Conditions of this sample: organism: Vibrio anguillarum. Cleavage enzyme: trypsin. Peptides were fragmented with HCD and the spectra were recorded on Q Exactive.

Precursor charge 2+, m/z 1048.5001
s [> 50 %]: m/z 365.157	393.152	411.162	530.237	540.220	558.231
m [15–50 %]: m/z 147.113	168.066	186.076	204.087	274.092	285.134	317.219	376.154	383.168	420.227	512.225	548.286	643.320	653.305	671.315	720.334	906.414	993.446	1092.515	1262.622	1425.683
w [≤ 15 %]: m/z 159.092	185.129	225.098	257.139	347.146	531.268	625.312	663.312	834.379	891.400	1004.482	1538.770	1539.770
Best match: EGSHFIYGIVSWGDQCGLK
Certainty: 99%
Chemical formula: C95H138N24O28S
Backbone bonds with an ion: 14 of 18
Neutral mass: 2094.986 Da
Labelled peaks: 147.113 [y1], 159.092 [imm. W], 225.098 [internal-SH], 257.139 [internal-HF-CO], 285.134 [internal-HF], 317.219 [y3], 383.168 [a4], 393.152 [b4-H2O], 411.162 [b4], 420.227 [y4], 530.237 [a5], 540.220 [b5-H2O], 548.286 [y5], 558.231 [b5], 643.320 [a6], 653.305 [b6-H2O], 663.312 [y6], 671.315 [b6], 720.334 [y7], 834.379 [b7], 891.400 [b8], 906.414 [y8], 993.446 [y9], 1004.482 [b9], 1092.515 [y10], 1262.622 [y12], 1425.683 [y13], 1538.770 [y14], 1539.770 [y14 M+1]